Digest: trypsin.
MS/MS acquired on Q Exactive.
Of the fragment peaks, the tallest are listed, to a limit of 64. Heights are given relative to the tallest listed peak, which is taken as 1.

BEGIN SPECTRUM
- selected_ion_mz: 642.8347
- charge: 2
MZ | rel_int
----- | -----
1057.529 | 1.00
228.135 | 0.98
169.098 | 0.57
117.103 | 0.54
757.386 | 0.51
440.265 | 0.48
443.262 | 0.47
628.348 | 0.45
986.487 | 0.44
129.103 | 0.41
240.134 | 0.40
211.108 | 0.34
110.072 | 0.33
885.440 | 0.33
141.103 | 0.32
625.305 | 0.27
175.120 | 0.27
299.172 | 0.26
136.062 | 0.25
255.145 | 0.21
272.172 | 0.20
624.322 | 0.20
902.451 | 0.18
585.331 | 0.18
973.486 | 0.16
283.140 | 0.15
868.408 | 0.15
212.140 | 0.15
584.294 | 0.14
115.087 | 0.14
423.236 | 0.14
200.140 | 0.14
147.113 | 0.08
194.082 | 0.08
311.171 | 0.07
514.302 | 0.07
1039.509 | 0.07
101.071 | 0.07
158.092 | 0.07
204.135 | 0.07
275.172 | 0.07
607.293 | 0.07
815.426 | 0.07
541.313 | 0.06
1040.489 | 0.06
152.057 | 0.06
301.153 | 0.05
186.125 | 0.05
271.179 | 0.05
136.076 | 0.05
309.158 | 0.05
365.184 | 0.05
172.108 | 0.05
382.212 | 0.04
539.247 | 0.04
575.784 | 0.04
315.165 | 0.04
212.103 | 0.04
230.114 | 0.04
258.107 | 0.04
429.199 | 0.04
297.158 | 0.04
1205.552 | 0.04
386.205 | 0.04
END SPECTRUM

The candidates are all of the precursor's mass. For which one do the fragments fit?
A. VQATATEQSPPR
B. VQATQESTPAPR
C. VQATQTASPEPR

It is B, VQATQESTPAPR.

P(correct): 90%
Annotation: 101.07 [Imm-Q], 141.10 [internal PA-CO], 158.09 [y1-NH3], 169.10 [internal PA], 175.12 [y1], 200.14 [a2], 211.11 [b2-NH3], 212.10 [internal TQ-H2O], 228.14 [b2], 230.11 [internal TQ], 255.15 [y2-NH3], 258.11 [internal QE], 271.18 [a3], 272.17 [y2], 283.14 [internal QAT-H2O], 299.17 [b3], 301.15 [internal QAT], 382.21 [b4-H2O], 423.24 [y4-NH3], 440.27 [y4], 541.31 [y5], 584.29 [y11-H2O^2+], 628.35 [y6], 757.39 [y7], 868.41 [y8-NH3], 885.44 [y8], 986.49 [y9], 1039.51 [y10-H2O], 1040.49 [y10-NH3], 1057.53 [y10]